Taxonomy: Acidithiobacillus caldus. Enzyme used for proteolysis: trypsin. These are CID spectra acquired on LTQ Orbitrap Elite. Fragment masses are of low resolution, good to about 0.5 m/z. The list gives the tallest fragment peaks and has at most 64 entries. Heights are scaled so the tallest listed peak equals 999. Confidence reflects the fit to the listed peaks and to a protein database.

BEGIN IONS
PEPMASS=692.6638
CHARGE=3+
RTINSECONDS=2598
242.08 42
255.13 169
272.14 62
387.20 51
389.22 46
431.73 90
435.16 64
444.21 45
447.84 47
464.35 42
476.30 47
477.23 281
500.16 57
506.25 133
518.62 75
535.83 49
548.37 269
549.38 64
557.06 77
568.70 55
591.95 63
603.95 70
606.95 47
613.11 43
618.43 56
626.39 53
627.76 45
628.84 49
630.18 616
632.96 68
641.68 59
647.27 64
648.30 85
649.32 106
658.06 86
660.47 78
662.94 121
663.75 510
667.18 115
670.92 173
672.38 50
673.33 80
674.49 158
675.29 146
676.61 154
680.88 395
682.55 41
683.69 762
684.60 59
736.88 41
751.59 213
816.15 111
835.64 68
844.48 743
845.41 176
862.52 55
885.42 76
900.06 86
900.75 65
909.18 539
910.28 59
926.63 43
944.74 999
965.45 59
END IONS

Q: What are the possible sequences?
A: STAEGETGHAFGHLEYLEK - very strong

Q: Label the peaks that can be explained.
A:
y10(2+): 603.95
y11(2+): 672.38
y13(2+): 751.59
y14(2+): 816.15
y16(2+): 909.18
y17(2+): 944.74
y17(3+): 630.18
y18(3+): 663.75
b18(2+): 965.45
y16-18(2+): 900.06
b3-18: 242.08
a7: 648.30
y15(2+) or b16(2+): 844.48

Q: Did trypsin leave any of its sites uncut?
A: None were missed.

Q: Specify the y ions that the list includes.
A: y10, y11, y13, y14, y16, y17 and y18.

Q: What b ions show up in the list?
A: b18.